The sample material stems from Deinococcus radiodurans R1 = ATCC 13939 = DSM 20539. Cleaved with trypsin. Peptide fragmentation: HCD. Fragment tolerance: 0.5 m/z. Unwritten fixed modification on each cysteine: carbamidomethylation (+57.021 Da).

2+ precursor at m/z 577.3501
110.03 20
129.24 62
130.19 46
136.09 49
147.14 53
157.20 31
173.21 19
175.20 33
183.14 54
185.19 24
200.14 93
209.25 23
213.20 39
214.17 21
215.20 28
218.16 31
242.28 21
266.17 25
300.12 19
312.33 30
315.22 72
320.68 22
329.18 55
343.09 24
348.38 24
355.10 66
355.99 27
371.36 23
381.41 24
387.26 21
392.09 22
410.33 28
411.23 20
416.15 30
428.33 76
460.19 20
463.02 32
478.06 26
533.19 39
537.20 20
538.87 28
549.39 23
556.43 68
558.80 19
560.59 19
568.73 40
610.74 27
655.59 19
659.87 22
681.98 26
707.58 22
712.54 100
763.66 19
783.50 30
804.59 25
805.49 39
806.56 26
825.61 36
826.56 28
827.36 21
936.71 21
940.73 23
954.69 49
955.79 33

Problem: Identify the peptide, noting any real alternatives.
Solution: AQELGVKPLAK 99%

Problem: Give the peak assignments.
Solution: 129.24 (y1-H2O) | 147.14 (y1) | 183.14 (b2-NH3) | 200.14 (b2) | 218.16 (y2) | 329.18 (b3) | 410.33 (y4-H2O) | 428.33 (y4) | 478.06 (y9++) | 556.43 (y5) | 568.73 (precursor-H2O++) | 655.59 (y6) | 712.54 (y7) | 805.49 (b8-H2O) | 825.61 (y8) | 936.71 (b9 or y9-H2O) | 954.69 (y9) | 955.79 (y9 13C)

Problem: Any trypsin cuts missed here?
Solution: None were missed.

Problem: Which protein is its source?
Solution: acetyl-CoA C-acyltransferase (DR_2480, Q9RRK9), residues 262 to 272.

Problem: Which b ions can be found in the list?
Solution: b2 and b3.

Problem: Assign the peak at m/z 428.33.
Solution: m/z 428.33 is labelled y4, which refers to the last 4 residues (PLAK), charge 1+.